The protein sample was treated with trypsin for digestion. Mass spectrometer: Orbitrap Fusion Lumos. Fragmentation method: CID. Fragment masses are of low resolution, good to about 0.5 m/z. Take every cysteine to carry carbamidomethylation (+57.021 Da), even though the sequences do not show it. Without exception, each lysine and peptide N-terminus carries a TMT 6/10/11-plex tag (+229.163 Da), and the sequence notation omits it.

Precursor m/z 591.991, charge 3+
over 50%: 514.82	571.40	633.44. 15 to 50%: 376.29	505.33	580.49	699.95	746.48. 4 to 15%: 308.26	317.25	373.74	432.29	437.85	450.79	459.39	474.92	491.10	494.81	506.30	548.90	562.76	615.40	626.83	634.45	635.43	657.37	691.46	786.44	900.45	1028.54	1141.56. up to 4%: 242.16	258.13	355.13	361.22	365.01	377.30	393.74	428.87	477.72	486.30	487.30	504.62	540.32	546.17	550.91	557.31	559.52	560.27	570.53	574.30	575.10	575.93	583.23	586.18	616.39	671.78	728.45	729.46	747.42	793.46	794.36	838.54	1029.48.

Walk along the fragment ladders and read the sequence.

Since the precursor at m/z 591.991 has charge 3+, its neutral mass is 1772.951 Da.

The y ladder begins at 19.018 (water plus a proton) and is read from the C-terminus:
y1 376.29: +357.27 = K(+229.16)
y2 505.33: +129.04 = E
y3 633.44: +128.11 = Q
y4 746.48: +113.04 = L/I
From the last y ion up to MH+: 1027.48 = a gap, not read here

b ladder as read from the N-terminus, with a proton (1.007) as the base:
b1 361.22: +360.21 = M with the terminal +229.16
b2 432.29: +71.07 = A
b4 657.37: +225.08 = tentatively P + Q, order unknown
b5 786.44: +129.07 = E
b6 900.45: +114.01 = N
b7 1028.54: +128.09 = Q
b8 1141.56: +113.02 = L/I
Subtract the last b ion from the whole peptide (MH+, less water): 614.39 = a gap, not read here

These steps get as far as MA<225.08>ENQLQEK, leaving the gaps open. I and L are not distinguished.

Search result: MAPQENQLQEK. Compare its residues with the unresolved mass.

The gap of 225.08 is PQ, calculated 225.111.
Calculated mass 1772.950 Da; observed 1772.951 Da.

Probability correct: 99%
Matched peaks: [(571.40, "b8 2+"), (514.82, "b7 2+"), (633.44, "y3"), (505.33, "y2"), (699.95, "b10 2+"), (376.29, "y1"), (746.48, "y4"), (562.76, "b8-H2O 2+ or b8-NH3 2+"), (1028.54, "b7"), (635.43, "b9 2+"), (506.30, "y2 M+1"), (432.29, "b2"), (786.44, "b5"), (373.74, "y4 2+"), (657.37, "b4"), (1141.56, "b8"), (450.79, "b6 2+"), (494.81, "y6 2+"), (615.40, "y3-H2O"), (634.45, "y3 M+1"), (900.45, "b6"), (317.25, "y3 2+"), (437.85, "y5 2+"), (393.74, "b5 2+"), (487.30, "y2-H2O"), (1029.48, "b7 M+1"), (729.46, "y4-NH3"), (559.52, "y7 2+"), (377.30, "y1 M+1"), (747.42, "y4 M+1"), (361.22, "b1")]